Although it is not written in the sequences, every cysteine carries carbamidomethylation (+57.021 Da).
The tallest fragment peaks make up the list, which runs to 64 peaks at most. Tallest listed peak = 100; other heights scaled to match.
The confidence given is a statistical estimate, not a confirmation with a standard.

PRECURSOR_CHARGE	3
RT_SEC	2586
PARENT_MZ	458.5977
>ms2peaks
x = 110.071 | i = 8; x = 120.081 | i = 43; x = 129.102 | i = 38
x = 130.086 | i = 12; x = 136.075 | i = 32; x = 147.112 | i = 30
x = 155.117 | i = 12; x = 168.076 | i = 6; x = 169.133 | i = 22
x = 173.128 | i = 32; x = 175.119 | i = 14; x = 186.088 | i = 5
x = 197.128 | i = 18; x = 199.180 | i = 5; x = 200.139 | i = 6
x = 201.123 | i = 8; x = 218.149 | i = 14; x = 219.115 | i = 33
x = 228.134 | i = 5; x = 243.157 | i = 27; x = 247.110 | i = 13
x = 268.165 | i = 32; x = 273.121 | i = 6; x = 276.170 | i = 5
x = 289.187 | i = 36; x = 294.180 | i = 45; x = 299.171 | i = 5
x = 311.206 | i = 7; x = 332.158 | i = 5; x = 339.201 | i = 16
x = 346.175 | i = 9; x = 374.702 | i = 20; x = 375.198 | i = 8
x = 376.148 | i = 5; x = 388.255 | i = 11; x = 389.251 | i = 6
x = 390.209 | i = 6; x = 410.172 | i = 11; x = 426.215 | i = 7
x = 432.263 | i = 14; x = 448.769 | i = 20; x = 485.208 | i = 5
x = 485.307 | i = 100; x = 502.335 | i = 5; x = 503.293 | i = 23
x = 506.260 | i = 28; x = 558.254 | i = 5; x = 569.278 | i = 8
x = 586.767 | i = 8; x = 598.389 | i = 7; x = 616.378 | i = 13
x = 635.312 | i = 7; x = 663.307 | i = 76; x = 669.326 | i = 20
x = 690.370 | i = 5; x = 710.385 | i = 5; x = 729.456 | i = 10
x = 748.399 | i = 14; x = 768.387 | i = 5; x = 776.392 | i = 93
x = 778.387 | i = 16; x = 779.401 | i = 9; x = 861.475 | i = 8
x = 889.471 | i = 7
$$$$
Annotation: 120.081 [F immonium]; 129.102 [y(1)-H2O]; 130.086 [y(1)-NH3]; 147.112 [y(1)]; 169.133 [PV-CO internal]; 197.128 [PV internal]; 200.139 [y(2)-H2O]; 201.123 [y(2)-NH3]; 218.149 [y(2)]; 243.157 [y(5) 2+]; 268.165 [PVA internal]; 289.187 [y(3)]; 332.158 [b(5) 2+]; 339.201 [PVAA internal]; 388.255 [y(4)]; 485.307 [y(5)]; 598.389 [y(6)]; 635.312 [a(5)]; 663.307 [b(5)]; 748.399 [a(6)]; 776.392 [b(6)]; 861.475 [a(7)]; 889.471 [b(7)]
Peptide: FTREEIIPVAAK - 99%
PTMs: none
Precursor mass error: -0.1 ppm
Bond coverage: 7 of 11
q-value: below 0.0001
From protein: Medium-chain specific acyl-CoA dehydrogenase, mitochondrial (100114108, A0A7M7QWU1)
Species: Nasonia vitripennis

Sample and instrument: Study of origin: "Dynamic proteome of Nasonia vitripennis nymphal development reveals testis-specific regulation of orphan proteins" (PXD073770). The sample was obtained from Nasonia vitripennis. Protease for the digest: trypsin. The instrument was Q Exactive HF.